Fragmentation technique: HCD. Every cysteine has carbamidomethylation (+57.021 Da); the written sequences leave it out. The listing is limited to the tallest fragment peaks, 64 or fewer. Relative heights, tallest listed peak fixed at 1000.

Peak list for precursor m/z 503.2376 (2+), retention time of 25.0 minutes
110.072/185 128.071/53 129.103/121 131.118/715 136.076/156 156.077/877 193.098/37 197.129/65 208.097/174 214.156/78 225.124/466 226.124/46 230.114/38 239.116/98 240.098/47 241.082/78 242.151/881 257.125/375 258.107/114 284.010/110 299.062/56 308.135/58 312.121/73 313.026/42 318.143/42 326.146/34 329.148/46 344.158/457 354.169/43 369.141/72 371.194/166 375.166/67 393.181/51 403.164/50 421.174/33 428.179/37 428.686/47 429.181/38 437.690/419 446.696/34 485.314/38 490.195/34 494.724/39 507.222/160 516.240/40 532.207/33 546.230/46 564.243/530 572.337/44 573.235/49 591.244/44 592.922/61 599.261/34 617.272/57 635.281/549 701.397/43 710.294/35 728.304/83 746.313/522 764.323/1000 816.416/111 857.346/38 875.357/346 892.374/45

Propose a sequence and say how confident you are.
LQEAGYSTH
Confidence: 0.99

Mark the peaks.
156.08 (y1), 257.13 (y2), 344.16 (y3), 507.22 (y4), 564.24 (y5), 635.28 (y6), 318.14 (y6²⁺), 764.32 (y7), 446.70 (y8²⁺), 242.15 (b2), 371.19 (b3), 239.12 (y2-H2O), 326.15 (y3-H2O), 546.23 (y5-H2O), 617.27 (y6-H2O), 746.31 (y7-H2O), 875.36 (y8-NH3), 437.69 (y8-H2O²⁺), 225.12 (b2-NH3), 354.17 (b3-NH3), 214.16 (a2), 494.72 (precursor-NH3²⁺), 230.11 (QE-CO internal), 240.10 (QE-H2O internal), 258.11 (QE internal), 329.15 (QEA internal), 421.17 (EAGY internal), 110.07 (H immonium), 136.08 (Y immonium)

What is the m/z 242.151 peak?
Ion: b2. m/z: 242.151. Corresponds to the first 2 residues (LQ), charge 1+.

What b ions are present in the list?
b2 and b3.

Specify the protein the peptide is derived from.
Arylsulfatase I (ARSI, Q5FYB1), residues 135 to 143.

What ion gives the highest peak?
The peak at m/z 764.323 is the ion y7, which here means the last 7 residues (EAGYSTH), charge 1+.